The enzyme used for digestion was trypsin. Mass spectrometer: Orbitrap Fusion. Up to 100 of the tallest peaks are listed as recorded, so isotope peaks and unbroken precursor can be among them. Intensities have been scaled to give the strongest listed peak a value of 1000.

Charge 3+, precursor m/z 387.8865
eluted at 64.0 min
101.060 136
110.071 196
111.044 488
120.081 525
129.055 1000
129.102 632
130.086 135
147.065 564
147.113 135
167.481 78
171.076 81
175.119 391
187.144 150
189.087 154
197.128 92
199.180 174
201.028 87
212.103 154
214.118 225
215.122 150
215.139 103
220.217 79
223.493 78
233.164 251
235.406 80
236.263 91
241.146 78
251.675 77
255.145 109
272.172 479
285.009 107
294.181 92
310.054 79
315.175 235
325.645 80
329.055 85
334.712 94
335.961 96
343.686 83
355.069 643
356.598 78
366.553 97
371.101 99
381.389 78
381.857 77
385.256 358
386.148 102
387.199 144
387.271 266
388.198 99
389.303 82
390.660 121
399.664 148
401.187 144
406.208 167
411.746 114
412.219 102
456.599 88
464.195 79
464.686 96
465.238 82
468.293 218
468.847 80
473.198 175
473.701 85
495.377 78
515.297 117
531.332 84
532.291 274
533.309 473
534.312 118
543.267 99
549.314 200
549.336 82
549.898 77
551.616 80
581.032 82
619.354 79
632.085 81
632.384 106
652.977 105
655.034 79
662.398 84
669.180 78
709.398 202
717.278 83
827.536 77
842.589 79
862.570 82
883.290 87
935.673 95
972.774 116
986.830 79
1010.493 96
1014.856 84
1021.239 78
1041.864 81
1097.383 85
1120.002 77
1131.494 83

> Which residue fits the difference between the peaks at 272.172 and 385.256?
A gap of 113.084 fits leucine or isoleucine (L/I), residue mass 113.084.

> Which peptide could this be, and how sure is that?
1) KFLSGPM(+15.99)LPR, probability 0.99

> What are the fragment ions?
120.081 immonium F, 272.172 y(2)+, 533.309 b(5)+, 175.119 y(1)+, 385.256 y(3)+, 532.291 y(4)+, 315.175 y(5)++, 468.293 y(4)-CH4SO+, 709.398 y(7)-CH4SO+, 534.312 b(5)+ iso1, 515.297 b(5)-H2O+, 255.145 y(2)-NH3+, 366.553 p-CH4SO+++, 343.686 y(6)++

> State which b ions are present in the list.
b5.